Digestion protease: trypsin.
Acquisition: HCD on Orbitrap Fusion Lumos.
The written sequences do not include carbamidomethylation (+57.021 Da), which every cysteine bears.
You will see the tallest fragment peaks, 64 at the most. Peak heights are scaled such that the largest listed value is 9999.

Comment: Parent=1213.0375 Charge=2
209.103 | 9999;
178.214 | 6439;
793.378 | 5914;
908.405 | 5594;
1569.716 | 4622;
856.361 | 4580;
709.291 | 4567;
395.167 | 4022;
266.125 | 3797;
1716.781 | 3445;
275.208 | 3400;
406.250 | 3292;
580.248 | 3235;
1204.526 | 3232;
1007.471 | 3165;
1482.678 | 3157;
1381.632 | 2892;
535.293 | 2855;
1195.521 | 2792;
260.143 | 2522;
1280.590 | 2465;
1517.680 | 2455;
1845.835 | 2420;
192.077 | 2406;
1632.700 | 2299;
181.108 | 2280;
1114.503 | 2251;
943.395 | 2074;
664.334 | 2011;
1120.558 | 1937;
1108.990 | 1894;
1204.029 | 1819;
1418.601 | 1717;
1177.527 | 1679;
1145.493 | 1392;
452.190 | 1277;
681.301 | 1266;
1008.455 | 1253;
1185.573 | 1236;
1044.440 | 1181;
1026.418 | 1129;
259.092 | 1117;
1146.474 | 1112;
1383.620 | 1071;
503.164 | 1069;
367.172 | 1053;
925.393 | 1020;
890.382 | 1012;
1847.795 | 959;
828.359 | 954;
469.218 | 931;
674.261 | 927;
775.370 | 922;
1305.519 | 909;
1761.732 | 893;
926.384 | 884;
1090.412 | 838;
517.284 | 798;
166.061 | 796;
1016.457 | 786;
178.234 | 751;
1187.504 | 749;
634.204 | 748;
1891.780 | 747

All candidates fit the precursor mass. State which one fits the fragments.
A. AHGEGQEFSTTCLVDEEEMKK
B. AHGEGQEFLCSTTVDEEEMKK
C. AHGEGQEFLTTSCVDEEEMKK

(A)
The b and y ion matches total 31 for A, 23 for B and 23 for C.

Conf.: confident, 99%
Annotation:
b2 209.103
y6 793.378
y7 908.405
y13 1569.716
b8 856.361
b7 709.291
b4 395.167
b3 266.125
y14 1716.781
y2 275.208
y3 406.250
b6 580.248
prec-NH3^2 1204.526
y8 1007.471
y12 1482.678
y11 1381.632
y4 535.293
int. MK 260.143
y10 1280.590
b14 1517.680
y15 1845.835
b15 1632.700
a2 181.108
b9 943.395
y5 664.334
y9 1120.558
y19^2 1108.990
prec-H2O^2 1204.029
b13 1418.601
y20^2 1177.527
b11 1145.493
b5 452.190
b10 1044.440
int. EE 259.092
int. DEEE 503.164
a4 367.172
a8 828.359
y6-H2O 775.370
b12 1305.519
b16 1761.732
y4-H2O 517.284